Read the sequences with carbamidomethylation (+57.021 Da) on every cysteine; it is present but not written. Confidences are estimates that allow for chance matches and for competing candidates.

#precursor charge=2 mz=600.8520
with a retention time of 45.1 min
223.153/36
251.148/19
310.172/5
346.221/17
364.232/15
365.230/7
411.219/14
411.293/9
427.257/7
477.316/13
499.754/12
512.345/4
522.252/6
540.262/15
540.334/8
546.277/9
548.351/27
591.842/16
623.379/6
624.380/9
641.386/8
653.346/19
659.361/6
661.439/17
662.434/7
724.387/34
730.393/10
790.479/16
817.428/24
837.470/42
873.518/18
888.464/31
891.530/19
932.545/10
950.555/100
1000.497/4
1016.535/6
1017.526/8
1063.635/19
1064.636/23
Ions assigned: 950.555 -> y(8) | 837.470 -> y(7) | 223.153 -> a(2) | 724.387 -> y(6) | 548.351 -> b(5) | 1064.636 -> y(9) isotope | 653.346 -> y(5) | 1063.635 -> y(9) | 891.530 -> b(8) | 251.148 -> b(2) | 873.518 -> b(8)-H2O | 346.221 -> b(3)-H2O | 661.439 -> b(6) | 790.479 -> b(7) | 591.842 -> prec-H2O++ | 364.232 -> b(3) | 540.262 -> y(4) | 411.219 -> y(3) | 477.316 -> b(4) | 932.545 -> y(8)-H2O | 411.293 -> internal-ILIA | 522.252 -> y(4)-H2O | 310.172 -> y(2)
Proposed sequence: HILIALETYK (confidence 99%)
Mods: none
Elemental formula: C57H93N13O15
Theoretical neutral mass: 1199.6914 Da
Backbone bonds with an ion: 8 of 9
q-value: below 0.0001
From protein: RNA-binding protein RO60 (RO60, P10155)
Location: 323-332
Measured neutral mass: 1199.689 Da
Stretches of unproven order: Y9-K10

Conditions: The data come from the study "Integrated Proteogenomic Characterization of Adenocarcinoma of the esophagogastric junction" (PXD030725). The sample comes from Homo sapiens. Sample details: material: esophagogastric junction tissue. enzyme=trypsin. The data come from autoflex.